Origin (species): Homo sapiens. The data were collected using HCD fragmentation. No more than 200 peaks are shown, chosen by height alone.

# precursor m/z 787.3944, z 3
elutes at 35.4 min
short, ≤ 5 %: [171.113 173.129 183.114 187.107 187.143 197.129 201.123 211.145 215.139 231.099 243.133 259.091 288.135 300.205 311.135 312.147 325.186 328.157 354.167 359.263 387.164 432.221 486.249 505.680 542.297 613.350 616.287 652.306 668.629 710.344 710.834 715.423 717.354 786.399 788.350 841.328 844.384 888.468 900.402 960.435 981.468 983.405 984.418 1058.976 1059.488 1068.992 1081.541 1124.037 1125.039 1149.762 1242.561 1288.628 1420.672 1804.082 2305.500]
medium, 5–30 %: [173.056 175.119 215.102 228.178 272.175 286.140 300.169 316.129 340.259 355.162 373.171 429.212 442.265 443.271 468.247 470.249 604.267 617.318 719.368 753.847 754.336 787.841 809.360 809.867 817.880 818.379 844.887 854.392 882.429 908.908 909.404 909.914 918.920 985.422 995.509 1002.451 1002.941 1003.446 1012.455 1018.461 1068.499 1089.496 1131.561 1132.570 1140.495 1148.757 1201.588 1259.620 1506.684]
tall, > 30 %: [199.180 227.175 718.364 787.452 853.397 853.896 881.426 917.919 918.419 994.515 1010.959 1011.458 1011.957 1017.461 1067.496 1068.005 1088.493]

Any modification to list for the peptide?
Modified: yes (carbamidomethylation on C9).

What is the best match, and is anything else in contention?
{"ILIWEAQSC[+57.0215]QHLYTFTGHR": 0.99}

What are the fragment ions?
y1: 175.119
a2: 199.180
b2: 227.175
b2 isotope: 228.178
internal IW-CO: 272.175
internal WE-CO: 288.135
internal IW: 300.169
internal WE: 316.129
b3: 340.259
internal WEA: 387.164
internal IWE: 429.212
y4: 470.249
internal LIWE: 542.297
y5: 617.318
y6: 718.364
y6 isotope: 719.368
y12++: 753.847
y13-NH3++: 809.360
y13-NH3++ isotope: 809.867
y13++: 817.880
y13++ isotope: 818.379
y14-H2O++: 844.384
y14-NH3++: 844.887
y14++: 853.397
y14++ isotope: 853.896
y14++ 2nd isotope: 854.392
y7: 881.426
y7 isotope: 882.429
y15-H2O++: 908.908
y15-H2O++ isotope: 909.404
y15++: 917.919
y15++ isotope: 918.419
y15++ 2nd isotope: 918.920
y8: 994.515
y8 isotope: 995.509
y16-NH3++: 1002.451
y16++: 1010.959
y16++ isotope: 1011.458
y16++ 2nd isotope: 1011.957
y16++ 3rd isotope: 1012.455
y17-NH3++: 1058.976
y17++: 1067.496
y17++ isotope: 1068.005
y17++ 2nd isotope: 1068.499
y17++ 3rd isotope: 1068.992
y18++: 1124.037
y9: 1131.561
y9 isotope: 1132.570
y10: 1259.620
y12: 1506.684

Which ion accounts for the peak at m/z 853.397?
m/z 853.397 is labelled y14++, which refers to the last 14 residues (AQSCQHLYTFTGHR), charge 2+.

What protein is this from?
U3 small nucleolar RNA-interacting protein 2 (RRP9, O43818), residues 223 to 241.

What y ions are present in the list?
y1, y4, y5, y6, y7, y8, y9, y10, y12, y13, y14, y15, y16, y17 and y18.

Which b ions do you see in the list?
b2 and b3.